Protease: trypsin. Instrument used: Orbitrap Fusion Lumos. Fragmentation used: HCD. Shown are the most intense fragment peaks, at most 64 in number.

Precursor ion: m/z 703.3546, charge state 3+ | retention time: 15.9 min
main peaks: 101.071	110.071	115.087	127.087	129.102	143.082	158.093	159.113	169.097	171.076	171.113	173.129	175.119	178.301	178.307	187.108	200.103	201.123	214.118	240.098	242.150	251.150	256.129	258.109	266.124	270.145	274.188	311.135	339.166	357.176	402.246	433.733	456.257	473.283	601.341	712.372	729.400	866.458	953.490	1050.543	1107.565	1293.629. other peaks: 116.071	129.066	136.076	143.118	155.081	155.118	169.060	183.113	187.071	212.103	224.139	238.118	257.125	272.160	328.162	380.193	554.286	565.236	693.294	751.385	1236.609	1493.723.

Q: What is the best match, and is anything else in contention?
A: VSSTVAAAQGEGPSHQQAQVR (confidence 99%)

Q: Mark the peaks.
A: {"imm. Q": 101.071, "imm. H": 110.071, "internal AA-CO": 115.087, "internal GP-CO": 127.087, "internal AA": 143.082, "internal VA-CO": 143.118, "internal GP": 155.081, "y1-NH3": 158.093, "a2": 159.113, "internal GE-H2O": 169.060, "b2-H2O": 169.097, "internal VA": 171.113, "internal TV-CO": 173.129, "y1": 175.119, "internal TV-H2O": 183.113, "internal GE": 187.071, "b2": 187.108, "internal AQ": 200.103, "internal TV": 201.123, "internal AAA": 214.118, "internal VAA": 242.150, "b3-H2O": 256.129, "internal QQ": 257.125, "internal HQ": 266.124, "internal TVA": 272.160, "y2": 274.188, "internal QQA": 328.162, "b4-H2O": 357.176, "y3": 402.246, "y7(2+)": 433.733, "y4-NH3": 456.257, "y4": 473.283, "y10(2+)": 554.286, "y5": 601.341, "y6-NH3": 712.372, "y6": 729.400, "y7": 866.458, "y8": 953.490, "y9": 1050.543, "y10": 1107.565, "y11": 1236.609, "y12": 1293.629}

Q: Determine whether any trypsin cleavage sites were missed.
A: Count: 0.